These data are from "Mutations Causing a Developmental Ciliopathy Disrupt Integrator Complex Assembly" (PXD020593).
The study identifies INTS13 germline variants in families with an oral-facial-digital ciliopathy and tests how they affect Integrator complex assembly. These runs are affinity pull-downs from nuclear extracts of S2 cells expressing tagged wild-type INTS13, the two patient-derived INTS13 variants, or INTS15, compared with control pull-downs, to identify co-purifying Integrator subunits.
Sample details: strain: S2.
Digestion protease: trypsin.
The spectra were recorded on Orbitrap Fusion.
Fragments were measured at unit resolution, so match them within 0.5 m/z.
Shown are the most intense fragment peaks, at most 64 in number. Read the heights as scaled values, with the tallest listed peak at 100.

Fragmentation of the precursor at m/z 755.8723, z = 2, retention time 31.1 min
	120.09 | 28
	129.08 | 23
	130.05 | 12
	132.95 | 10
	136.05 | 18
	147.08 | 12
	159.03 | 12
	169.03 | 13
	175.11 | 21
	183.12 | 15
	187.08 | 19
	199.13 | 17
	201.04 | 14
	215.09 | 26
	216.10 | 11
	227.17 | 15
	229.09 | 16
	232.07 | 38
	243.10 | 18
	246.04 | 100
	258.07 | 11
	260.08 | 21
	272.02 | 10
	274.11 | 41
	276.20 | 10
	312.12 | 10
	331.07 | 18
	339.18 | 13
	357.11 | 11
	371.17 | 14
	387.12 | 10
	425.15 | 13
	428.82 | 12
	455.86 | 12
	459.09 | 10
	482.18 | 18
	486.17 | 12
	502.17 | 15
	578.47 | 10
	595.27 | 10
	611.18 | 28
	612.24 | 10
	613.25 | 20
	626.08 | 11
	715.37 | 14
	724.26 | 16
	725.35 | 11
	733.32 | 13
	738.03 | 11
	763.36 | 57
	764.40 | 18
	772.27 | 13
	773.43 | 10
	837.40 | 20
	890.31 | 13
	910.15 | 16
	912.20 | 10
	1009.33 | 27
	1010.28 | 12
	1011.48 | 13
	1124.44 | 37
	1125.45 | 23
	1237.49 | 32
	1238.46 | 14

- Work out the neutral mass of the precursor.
  Result 1509.730 Da; calc: (m/z − 1.00728) × 2.

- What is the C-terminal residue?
  Residue: arginine (R).

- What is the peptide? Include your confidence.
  {"C(cam)IIDGDLIWSYR": "confident"}

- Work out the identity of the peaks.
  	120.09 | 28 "?"
	129.08 | 23 "?"
	130.05 | 12 "?"
	132.95 | 10 "a1"
	136.05 | 18 "Y immonium"
	147.08 | 12 "?"
	159.03 | 12 "W immonium"
	169.03 | 13 "?"
	175.11 | 21 "y1"
	183.12 | 15 "?"
	187.08 | 19 "?"
	199.13 | 17 "?"
	201.04 | 14 "?"
	215.09 | 26 "?"
	216.10 | 11 "?"
	227.17 | 15 "?"
	229.09 | 16 "?"
	232.07 | 38 "?"
	243.10 | 18 "?"
	246.04 | 100 "a2"
	258.07 | 11 "?"
	260.08 | 21 "?"
	272.02 | 10 "?"
	274.11 | 41 "b2"
	276.20 | 10 "?"
	312.12 | 10 "?"
	331.07 | 18 "?"
	339.18 | 13 "?"
	357.11 | 11 "?"
	371.17 | 14 "?"
	387.12 | 10 "b3"
	425.15 | 13 "y3"
	428.82 | 12 "?"
	455.86 | 12 "?"
	459.09 | 10 "?"
	482.18 | 18 "?"
	486.17 | 12 "?"
	502.17 | 15 "b4"
	578.47 | 10 "?"
	595.27 | 10 "?"
	611.18 | 28 "y4"
	612.24 | 10 "y4 isotope"
	613.25 | 20 "?"
	626.08 | 11 "?"
	715.37 | 14 "?"
	724.26 | 16 "y5"
	725.35 | 11 "?"
	733.32 | 13 "?"
	738.03 | 11 "?"
	763.36 | 57 "?"
	764.40 | 18 "?"
	772.27 | 13 "?"
	773.43 | 10 "?"
	837.40 | 20 "y6"
	890.31 | 13 "?"
	910.15 | 16 "?"
	912.20 | 10 "?"
	1009.33 | 27 "y8"
	1010.28 | 12 "y8 isotope"
	1011.48 | 13 "?"
	1124.44 | 37 "y9"
	1125.45 | 23 "y9 isotope"
	1237.49 | 32 "y10"
	1238.46 | 14 "y10 isotope"

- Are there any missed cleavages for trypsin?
  No.

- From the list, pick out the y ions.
  y1, y3, y4, y5, y6, y8, y9 and y10.